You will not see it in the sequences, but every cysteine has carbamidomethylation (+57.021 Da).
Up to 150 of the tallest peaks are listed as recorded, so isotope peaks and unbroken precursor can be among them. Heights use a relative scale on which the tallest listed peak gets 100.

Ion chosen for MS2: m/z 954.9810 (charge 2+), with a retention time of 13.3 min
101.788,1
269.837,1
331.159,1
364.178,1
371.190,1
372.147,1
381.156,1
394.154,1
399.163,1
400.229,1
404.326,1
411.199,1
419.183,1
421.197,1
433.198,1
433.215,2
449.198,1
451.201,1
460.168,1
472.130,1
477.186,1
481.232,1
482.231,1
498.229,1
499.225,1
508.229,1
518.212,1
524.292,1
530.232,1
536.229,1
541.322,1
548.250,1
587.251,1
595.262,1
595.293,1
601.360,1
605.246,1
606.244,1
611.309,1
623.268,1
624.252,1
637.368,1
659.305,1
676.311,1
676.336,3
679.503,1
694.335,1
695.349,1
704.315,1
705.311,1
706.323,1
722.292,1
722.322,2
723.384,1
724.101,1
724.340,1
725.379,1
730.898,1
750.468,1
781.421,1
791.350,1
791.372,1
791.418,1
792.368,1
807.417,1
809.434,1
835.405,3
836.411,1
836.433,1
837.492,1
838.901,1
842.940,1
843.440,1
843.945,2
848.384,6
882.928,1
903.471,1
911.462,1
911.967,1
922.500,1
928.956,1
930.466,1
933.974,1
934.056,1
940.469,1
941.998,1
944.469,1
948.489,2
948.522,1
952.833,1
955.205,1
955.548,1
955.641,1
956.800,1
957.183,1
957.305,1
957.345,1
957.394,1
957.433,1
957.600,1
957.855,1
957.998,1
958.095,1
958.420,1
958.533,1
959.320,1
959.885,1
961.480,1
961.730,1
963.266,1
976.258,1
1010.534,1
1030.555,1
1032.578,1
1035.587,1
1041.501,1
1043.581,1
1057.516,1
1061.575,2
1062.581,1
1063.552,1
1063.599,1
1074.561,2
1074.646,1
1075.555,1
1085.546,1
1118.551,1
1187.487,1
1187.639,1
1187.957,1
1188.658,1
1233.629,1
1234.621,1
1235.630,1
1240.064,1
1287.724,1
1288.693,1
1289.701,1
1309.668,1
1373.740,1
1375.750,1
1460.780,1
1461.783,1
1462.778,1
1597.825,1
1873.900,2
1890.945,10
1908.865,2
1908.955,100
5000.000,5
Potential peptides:
* SHSHSSVILIGDKDSNGR (0.90)
Molecular formula: C78H129N27O29
Calculated mass: 1907.9450 Da
Mass error: +1.3 ppm
Explained intensity: 72%
Backbone bonds with an ion: 11 of 17
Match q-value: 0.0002
Observed mass: 1907.947 Da
Order not fixed by the main ion series: S6-V7, G11-D12, K13-D14, S15-R18
Labelled peaks: y4 = 433.215, b5-H2O = 518.212, y5-H2O = 530.232, b6-H2O = 605.246, b6-H2O 13C = 606.244, y6-NH3 = 659.305, y6 = 676.336, b7-H2O = 704.315, b7 = 722.322, b8 = 835.405, b8 13C = 836.411, y16++ = 842.940, y16++ 13C = 843.440, y8 = 848.384, y17++ = 911.462, y17++ 13C = 911.967, b9 = 948.489, b10 = 1061.575, b10 13C = 1062.581, y10 = 1074.561, y10 13C = 1075.555, y11 = 1187.639, b12 = 1233.629, y13 = 1373.740, y14 = 1460.780, y14 13C = 1461.783, y14 13C2 = 1462.778, y15 = 1597.825, parent = 1908.955

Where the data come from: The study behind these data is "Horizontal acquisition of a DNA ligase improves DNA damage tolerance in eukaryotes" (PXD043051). Sample from Adineta vaga. Sample details: material: whole animal soluble protein extract. Digestion enzyme: trypsin. Acquisition instrument: timsTOF Pro.